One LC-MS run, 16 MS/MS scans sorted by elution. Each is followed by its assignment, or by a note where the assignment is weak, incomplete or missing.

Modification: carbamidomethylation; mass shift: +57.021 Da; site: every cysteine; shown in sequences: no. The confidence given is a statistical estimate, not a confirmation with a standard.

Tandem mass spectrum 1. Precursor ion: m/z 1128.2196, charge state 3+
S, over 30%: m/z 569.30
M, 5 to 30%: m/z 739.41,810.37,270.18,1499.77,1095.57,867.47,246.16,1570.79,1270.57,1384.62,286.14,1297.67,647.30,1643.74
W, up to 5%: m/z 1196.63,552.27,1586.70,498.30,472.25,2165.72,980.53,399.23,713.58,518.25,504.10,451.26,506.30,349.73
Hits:
  ETLDQEPRPDFEQNLATTTTDIQGLPPEAR, probability 90%
Mods: none
Chemical formula: C144H228N40O54
Precursor error: +1.3 ppm
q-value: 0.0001
Organism: Helicobacter pylori
Ion assignments: [(246.16, "y2"), (472.25, "y4"), (552.27, "y5-NH3"), (569.30, "y5"), (739.41, "y7"), (867.47, "y8"), (1095.57, "y10"), (1196.63, "y11"), (1297.67, "y12"), (1499.77, "y14"), (1570.79, "y15")]
Likely co-fragmented peptide: VIGIDLGTTNSAMAVYEGNEAK [z=2] - b3 270.18, b5 498.30, y5 518.25, y7 810.37

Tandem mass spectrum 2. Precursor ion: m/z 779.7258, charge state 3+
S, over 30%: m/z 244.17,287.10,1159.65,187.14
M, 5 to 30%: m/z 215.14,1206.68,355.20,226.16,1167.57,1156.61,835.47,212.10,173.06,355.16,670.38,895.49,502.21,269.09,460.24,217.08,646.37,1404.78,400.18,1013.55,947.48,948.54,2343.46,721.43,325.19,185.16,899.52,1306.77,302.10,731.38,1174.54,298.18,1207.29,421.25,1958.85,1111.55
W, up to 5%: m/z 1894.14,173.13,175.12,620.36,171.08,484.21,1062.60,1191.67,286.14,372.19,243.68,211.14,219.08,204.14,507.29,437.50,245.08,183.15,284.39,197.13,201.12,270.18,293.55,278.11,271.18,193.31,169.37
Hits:
  RRDGGWIESIGYYNPLSEPK, probability 90%
Mods: none
Chemical formula: C105H157N29O32
Precursor error: +0.3 ppm
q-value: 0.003
Organism: Helicobacter pylori
Ion assignments: [(226.16, "y2-H2O"), (244.17, "y2"), (298.18, "internal PLS"), (325.19, "internal NPL"), (355.20, "y3-H2O"), (460.24, "y4"), (670.38, "y6"), (947.48, "y8"), (1167.57, "y10")]

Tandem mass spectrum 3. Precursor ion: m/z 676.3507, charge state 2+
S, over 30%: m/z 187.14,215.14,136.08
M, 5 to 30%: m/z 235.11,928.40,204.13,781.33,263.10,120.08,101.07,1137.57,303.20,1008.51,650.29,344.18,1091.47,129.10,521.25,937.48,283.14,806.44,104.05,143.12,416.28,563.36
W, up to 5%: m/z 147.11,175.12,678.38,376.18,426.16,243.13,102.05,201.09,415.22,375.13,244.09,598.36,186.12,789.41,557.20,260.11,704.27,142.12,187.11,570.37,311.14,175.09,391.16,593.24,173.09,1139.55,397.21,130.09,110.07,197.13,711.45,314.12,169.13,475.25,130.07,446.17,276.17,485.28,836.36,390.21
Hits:
  TLEAMQDFLVGK, probability 99%
Mods: none
Chemical formula: C60H98N14O19S
Precursor error: +1.1 ppm
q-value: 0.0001
Organism: Helicobacter pylori
Ion assignments: [(101.07, "imm. Q"), (102.05, "imm. E"), (104.05, "imm. M"), (120.08, "imm. F"), (129.10, "y1-H2O"), (130.09, "y1-NH3"), (147.11, "y1"), (173.09, "internal EA-CO"), (186.12, "y2-H2O"), (187.11, "y2-NH3"), (187.14, "a2"), (197.13, "b2-H2O"), (201.09, "internal EA"), (204.13, "y2"), (215.14, "b2"), (235.11, "internal DF-CO"), (243.13, "internal LE"), (244.09, "internal QD"), (260.11, "internal MQ"), (263.10, "internal DF"), (303.20, "y3"), (344.18, "b3"), (375.13, "internal MQD"), (376.18, "internal DFL"), (391.16, "internal QDF"), (397.21, "b4-H2O"), (415.22, "b4"), (416.28, "y4"), (446.17, "internal AMQD"), (475.25, "internal DFLV"), (563.36, "y5"), (678.38, "y6"), (789.41, "y7-NH3"), (806.44, "y7"), (937.48, "y8"), (1008.51, "y9"), (1137.57, "y10")]

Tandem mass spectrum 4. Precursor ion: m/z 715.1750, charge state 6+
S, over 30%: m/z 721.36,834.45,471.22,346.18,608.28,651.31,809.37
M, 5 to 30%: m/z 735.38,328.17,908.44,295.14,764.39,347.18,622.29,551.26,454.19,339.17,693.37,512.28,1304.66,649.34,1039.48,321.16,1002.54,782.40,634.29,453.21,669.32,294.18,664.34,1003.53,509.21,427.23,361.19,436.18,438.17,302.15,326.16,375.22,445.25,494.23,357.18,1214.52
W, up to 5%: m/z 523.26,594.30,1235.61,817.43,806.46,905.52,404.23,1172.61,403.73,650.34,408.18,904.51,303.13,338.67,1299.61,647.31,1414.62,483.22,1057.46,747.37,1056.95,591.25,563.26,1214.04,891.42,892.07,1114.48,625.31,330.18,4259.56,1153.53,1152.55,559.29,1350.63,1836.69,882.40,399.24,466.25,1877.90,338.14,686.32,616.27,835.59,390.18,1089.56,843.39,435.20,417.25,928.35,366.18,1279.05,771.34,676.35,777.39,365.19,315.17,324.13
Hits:
  VAGEHNILPASTNPTIPFTVNTEAEHMDM(+15.99)LMVCHHLDK, probability 90%
  VAGEHNILPASTNPTIPFTVNTEAEHM(+15.99)DMLMVCHHLDK, probability 5%
Too few site-determining ions to place the modification firmly.
Mods: oxidation on M29
Chemical formula: C184H289N51O59S4
Precursor error: -0.0 ppm
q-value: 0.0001
Organism: Helicobacter pylori
Ion assignments under the best match: [(303.13, "internal STN"), (315.17, "internal TVN"), (324.13, "internal GEH"), (328.17, "internal PFT-H2O"), (338.14, "internal AEH"), (339.17, "b4-H2O"), (346.18, "internal PFT"), (357.18, "b4"), (361.19, "b7 2+"), (365.19, "internal HNI"), (366.18, "internal HLD"), (375.22, "y3"), (438.17, "internal GEHN"), (445.25, "internal PFTV"), (466.25, "b9 2+"), (471.22, "internal PASTN"), (494.23, "b5"), (512.28, "y4"), (559.29, "internal PFTVN"), (591.25, "b6-NH3"), (608.28, "b6"), (649.34, "y5"), (693.37, "a7"), (721.36, "b7"), (809.37, "y6"), (817.43, "b8-NH3"), (834.45, "b8"), (891.42, "y7-NH3"), (908.44, "y7"), (1002.54, "b10"), (1039.48, "y8"), (1056.95, "y17 2+"), (1089.56, "b11"), (1152.55, "y9"), (1172.61, "b12-H2O"), (1214.04, "y20 2+"), (1279.05, "y21-NH3 2+"), (1299.61, "y10"), (1304.66, "b13"), (1350.63, "y11-CH4SO"), (1414.62, "y11")]

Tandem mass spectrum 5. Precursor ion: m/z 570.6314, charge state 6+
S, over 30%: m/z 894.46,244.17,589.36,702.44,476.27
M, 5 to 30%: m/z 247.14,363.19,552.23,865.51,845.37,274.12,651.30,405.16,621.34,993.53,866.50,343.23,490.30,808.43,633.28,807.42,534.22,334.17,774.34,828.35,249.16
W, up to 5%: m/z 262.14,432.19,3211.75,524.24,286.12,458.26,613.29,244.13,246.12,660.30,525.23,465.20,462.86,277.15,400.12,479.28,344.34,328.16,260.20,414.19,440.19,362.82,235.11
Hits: unassigned

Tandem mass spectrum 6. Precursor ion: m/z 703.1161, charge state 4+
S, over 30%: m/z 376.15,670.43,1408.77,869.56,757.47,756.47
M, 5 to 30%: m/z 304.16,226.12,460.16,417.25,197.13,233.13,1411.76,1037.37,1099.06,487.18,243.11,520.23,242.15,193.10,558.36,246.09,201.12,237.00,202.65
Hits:
  NQGCLVIQPYDIPAGAGTFHPATLLR, probability 60%
Ion assignments: [(226.12, "internal PAG"), (243.11, "b2"), (376.15, "internal PYD"), (460.16, "b4"), (670.43, "y6"), (1408.77, "y14")]

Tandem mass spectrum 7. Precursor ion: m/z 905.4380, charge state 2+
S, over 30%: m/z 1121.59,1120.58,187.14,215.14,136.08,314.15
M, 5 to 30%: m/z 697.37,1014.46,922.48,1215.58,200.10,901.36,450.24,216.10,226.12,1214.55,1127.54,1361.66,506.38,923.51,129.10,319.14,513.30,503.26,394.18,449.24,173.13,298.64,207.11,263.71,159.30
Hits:
  TLYAFSLIDTQYCSK, probability 90%
Mods: only the fixed ones
Chemical formula: C82H124N18O26S
Precursor error: -2.2 ppm
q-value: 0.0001
Ion assignments: [(129.10, "y1-H2O"), (136.08, "imm. Y"), (187.14, "a2"), (215.14, "b2"), (394.18, "y3"), (449.24, "b4"), (1014.46, "y8"), (1127.54, "y9"), (1361.66, "y11")]

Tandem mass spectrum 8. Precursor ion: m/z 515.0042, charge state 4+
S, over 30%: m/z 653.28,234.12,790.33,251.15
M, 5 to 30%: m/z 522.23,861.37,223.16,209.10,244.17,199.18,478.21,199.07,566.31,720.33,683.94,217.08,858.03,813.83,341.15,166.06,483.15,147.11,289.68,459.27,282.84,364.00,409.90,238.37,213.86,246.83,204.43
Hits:
  NFLHIESELLAHMGGCTK, probability 90%
Mods: only the fixed ones
Chemical formula: C89H141N25O27S2
Precursor error: +0.3 ppm
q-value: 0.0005
Organism: Helicobacter pylori
Ion assignments: [(147.11, "y1"), (199.07, "internal ES-H2O"), (209.10, "internal AH"), (217.08, "internal ES"), (223.16, "internal LH-CO"), (234.12, "a2"), (251.15, "internal LH"), (522.23, "y5"), (653.28, "y6"), (790.33, "y7"), (861.37, "y8")]

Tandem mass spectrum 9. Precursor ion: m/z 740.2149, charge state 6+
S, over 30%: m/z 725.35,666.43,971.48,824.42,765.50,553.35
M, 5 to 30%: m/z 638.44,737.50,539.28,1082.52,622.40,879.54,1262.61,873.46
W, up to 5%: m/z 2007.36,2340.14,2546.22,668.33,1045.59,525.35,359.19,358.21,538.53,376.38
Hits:
  VRVPTIVNQDGFLCSHTVQNVRPLSDAVAYQFVGEYQTK, probability 90%
Mods: only the fixed ones
Chemical formula: C197H307N55O60S
Precursor error: +1.7 ppm
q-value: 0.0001
Ion assignments: [(358.21, "y3-H2O"), (359.19, "y3-NH3"), (525.35, "a5"), (539.28, "y4"), (553.35, "b5"), (638.44, "a6"), (666.43, "b6"), (668.33, "y5"), (725.35, "y6"), (737.50, "a7"), (765.50, "b7"), (824.42, "y7"), (873.46, "b23 3+"), (879.54, "b8"), (971.48, "y8"), (1082.52, "y9-NH3"), (1262.61, "y10")]

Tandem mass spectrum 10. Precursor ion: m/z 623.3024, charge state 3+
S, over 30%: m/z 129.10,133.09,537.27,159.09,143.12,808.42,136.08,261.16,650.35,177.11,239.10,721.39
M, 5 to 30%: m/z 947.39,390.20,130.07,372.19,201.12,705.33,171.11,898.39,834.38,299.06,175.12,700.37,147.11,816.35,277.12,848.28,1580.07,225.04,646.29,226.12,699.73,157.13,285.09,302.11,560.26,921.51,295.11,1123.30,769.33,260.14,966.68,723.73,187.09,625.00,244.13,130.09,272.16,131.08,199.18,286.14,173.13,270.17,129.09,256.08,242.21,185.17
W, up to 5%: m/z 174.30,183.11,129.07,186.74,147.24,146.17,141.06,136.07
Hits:
  MKEQEWDLSALFENK, probability 99%
Mods: none
Chemical formula: C83H126N20O27S
Precursor error: +1.7 ppm
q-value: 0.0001
Ion assignments: [(129.10, "y1-H2O"), (130.09, "y1-NH3"), (131.08, "y2 2+"), (147.11, "y1"), (159.09, "imm. W"), (187.09, "y3-NH3 2+"), (244.13, "y2-NH3"), (260.14, "b2"), (261.16, "y2"), (272.16, "internal LSA"), (372.19, "y3-H2O"), (390.20, "y3"), (537.27, "y4"), (646.29, "b5"), (650.35, "y5"), (721.39, "y6"), (808.42, "y7"), (921.51, "y8"), (947.39, "b7")]

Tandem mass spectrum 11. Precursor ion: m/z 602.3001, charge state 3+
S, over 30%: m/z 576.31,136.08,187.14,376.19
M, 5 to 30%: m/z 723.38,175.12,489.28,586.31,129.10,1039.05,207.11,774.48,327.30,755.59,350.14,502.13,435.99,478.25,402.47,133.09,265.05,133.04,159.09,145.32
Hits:
  TIQNLSFDYFSLSNR, probability 45%
  TLQNLSFDYFSLSNR, probability 45%
The sequence fits with Ile and with Leu.
Ion assignments under the best match: [(136.08, "imm. Y"), (175.12, "y1"), (187.14, "a2"), (350.14, "internal SFD"), (376.19, "y3"), (489.28, "y4"), (576.31, "y5"), (723.38, "y6")]

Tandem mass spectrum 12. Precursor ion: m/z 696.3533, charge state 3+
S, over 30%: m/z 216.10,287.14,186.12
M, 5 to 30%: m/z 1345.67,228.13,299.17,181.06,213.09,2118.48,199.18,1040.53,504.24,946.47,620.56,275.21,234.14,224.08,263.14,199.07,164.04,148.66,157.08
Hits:
  SQALNVEAFENFAEYVKK, probability 60%
Ion assignments: [(199.07, "b2-NH3"), (216.10, "b2"), (228.13, "internal LN"), (263.14, "internal YV"), (275.21, "y2"), (287.14, "b3"), (299.17, "internal ALN"), (1345.67, "y11")]

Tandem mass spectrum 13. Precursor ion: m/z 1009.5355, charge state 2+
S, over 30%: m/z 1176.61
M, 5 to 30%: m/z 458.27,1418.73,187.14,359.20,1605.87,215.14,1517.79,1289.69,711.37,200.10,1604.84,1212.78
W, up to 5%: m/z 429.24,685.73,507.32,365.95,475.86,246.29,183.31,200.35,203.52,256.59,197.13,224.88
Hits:
  TIAQSVEIPVMLYDVPSR, probability 90%
Mods: none
Chemical formula: C90H148N22O28S
Precursor error: +0.5 ppm
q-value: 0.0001
Organism: Helicobacter pylori
Ion assignments: [(187.14, "a2"), (197.13, "b2-H2O"), (200.10, "internal AQ"), (215.14, "b2"), (359.20, "y3"), (429.24, "internal SVEI"), (458.27, "y4"), (711.37, "b7-H2O"), (1176.61, "y10"), (1289.69, "y11"), (1418.73, "y12"), (1517.79, "y13"), (1604.84, "y14")]

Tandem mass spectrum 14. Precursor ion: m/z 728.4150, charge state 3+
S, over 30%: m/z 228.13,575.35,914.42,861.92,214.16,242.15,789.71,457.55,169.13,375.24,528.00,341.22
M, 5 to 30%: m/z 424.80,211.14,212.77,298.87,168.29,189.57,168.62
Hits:
  VQIVLSPVTVNDETISISIR, probability 60%
Ion assignments: [(228.13, "b2"), (341.22, "b3"), (375.24, "y3"), (575.35, "y5")]

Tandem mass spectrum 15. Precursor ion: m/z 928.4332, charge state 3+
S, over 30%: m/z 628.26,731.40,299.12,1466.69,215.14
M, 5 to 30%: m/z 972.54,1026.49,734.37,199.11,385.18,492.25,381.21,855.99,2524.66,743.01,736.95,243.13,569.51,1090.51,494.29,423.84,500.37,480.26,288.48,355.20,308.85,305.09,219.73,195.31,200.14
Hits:
  TLASWPSAEQDMPTIEYEELDVMK, probability 60%
Ion assignments: [(215.14, "b2"), (355.20, "b4-H2O"), (492.25, "y4"), (734.37, "y6"), (1026.49, "y8"), (1466.69, "y12")]

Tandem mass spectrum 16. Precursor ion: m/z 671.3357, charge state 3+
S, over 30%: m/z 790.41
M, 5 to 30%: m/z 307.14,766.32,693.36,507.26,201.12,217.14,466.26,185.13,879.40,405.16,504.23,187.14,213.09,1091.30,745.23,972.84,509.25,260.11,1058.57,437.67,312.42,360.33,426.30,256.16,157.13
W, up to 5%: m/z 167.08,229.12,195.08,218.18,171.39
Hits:
  MLCVFDIETIPSVSLCK, probability 99%
Mods: only the fixed ones
Chemical formula: C88H146N20O27S3
Precursor error: +1.2 ppm
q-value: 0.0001
Ion assignments: [(201.12, "internal SL"), (217.14, "a2"), (229.12, "internal DI"), (260.11, "internal CV"), (307.14, "y2"), (405.16, "b3"), (504.23, "b4"), (507.26, "y4"), (693.36, "y6"), (766.32, "b6"), (790.41, "y7"), (879.40, "b7")]

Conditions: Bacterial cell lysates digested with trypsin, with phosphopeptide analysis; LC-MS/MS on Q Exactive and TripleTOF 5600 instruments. Experimental condition: organism: Helicobacter pylori. The proteins had been digested by trypsin.